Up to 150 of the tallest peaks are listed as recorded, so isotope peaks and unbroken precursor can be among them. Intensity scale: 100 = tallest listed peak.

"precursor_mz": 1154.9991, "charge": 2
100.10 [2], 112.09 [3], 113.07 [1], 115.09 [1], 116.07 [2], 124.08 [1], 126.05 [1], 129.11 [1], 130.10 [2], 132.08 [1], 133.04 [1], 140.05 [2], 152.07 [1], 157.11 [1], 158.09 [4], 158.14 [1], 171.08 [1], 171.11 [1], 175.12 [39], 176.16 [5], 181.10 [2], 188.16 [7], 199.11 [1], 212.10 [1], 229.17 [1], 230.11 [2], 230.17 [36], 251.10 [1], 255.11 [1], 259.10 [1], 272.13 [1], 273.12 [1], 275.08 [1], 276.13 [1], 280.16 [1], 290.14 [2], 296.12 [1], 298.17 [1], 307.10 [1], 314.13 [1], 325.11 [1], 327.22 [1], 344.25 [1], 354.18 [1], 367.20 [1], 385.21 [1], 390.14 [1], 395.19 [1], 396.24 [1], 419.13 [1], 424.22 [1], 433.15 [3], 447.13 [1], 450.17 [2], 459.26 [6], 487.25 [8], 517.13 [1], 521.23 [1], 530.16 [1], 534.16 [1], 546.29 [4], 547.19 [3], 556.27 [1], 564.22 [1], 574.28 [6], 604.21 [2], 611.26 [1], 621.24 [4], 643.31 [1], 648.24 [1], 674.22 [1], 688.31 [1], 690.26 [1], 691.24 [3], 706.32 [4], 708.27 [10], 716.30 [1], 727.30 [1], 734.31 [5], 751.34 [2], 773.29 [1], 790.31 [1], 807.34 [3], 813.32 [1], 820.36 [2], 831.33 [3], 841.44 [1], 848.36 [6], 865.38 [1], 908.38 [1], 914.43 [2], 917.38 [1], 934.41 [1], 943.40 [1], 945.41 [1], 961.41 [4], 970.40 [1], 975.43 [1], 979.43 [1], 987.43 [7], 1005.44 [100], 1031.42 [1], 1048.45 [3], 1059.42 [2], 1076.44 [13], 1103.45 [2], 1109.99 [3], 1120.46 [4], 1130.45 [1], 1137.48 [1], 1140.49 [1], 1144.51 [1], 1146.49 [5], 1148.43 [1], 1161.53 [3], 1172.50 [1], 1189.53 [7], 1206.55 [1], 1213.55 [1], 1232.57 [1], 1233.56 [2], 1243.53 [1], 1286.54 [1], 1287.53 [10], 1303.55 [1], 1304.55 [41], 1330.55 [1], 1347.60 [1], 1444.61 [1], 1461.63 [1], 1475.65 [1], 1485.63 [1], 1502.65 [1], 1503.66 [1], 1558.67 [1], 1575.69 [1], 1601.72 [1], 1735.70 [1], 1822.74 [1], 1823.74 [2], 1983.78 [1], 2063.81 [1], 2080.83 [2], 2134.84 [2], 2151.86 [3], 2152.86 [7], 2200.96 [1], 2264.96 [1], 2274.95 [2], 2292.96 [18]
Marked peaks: 175.12 is y1, 290.14 is y2, 450.17 is y3, 564.22 is y4, 621.24 is y5, 708.27 is y6, 807.34 is y7, 908.38 is y8, 1005.44 is y9, 1120.46 is y10, 1347.60 is y12, 1461.63 is y13, 1575.69 is y14, 1735.70 is y15, 1822.74 is y16, 327.22 is b1, 487.25 is b2, 574.28 is b3, 734.31 is b4, 848.36 is b5, 1076.44 is b7, 1189.53 is b8, 1304.55 is b9, 1502.65 is b11, 1601.72 is b12, 157.11 is y1-H2O, 158.09 is y1-NH3, 272.13 is y2-H2O, 273.12 is y2-NH3, 433.15 is y3-NH3, 547.19 is y4-NH3, 604.21 is y5-NH3, 690.26 is y6-H2O, 691.24 is y6-NH3, 790.31 is y7-NH3, 987.43 is y9-H2O, 1103.45 is y10-NH3, 1330.55 is y12-NH3, 1444.61 is y13-NH3, 556.27 is b3-H2O, 716.30 is b4-H2O, 831.33 is b5-NH3, 1059.42 is b7-NH3, 1172.50 is b8-NH3, 1286.54 is b9-H2O, 1287.53 is b9-NH3, 1485.63 is b11-NH3, 459.26 is a2, 546.29 is a3, 706.32 is a4, 820.36 is a5, 1048.45 is a7, 1161.53 is a8, 1146.49 is prec-NH3²⁺, 171.11 is internal-PT-CO, 181.10 is internal-PT-H2O, 199.11 is internal-PT, 259.10 is internal-SGN, 275.08 is internal-C[Carbamidomethyl]N, 280.16 is internal-PTV-H2O, 296.12 is internal-DPT-H2O, 298.17 is internal-PTV, 314.13 is internal-DPT, 385.21 is internal-PTVS, 419.13 is internal-SGNC[Carbamidomethyl], 447.13 is internal-GNC[Carbamidomethyl]D, 112.09 is imm R-NH3, 129.11 is imm R, 133.04 is imm C(cam), 230.17 is tag ion
Peptide matches: {"[TMT6plex]-PC[Carbamidomethyl]SC[Carbamidomethyl]NNNIDPTVSGNC[Carbamidomethyl]DR": "firm"}
Chemical formula: C86[13C]4H146N29[15N]O35S3; Monoisotopic mass: 2307.9834 Da; Error: +0.1 ppm; Backbone bonds with an ion: 17 of 17; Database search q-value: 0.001; Taxon: Nematostella vectensis; Measured neutral mass: 2307.984 Da

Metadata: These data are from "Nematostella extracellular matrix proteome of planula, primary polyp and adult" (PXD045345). Taxon: Nematostella vectensis. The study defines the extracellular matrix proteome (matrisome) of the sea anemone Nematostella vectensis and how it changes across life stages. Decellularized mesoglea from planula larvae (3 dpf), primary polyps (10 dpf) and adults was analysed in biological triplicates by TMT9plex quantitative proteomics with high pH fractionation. Experimental condition: material: decellularized mesoglea (extracellular matrix). Protease used: trypsin. The spectra were recorded on Q Exactive.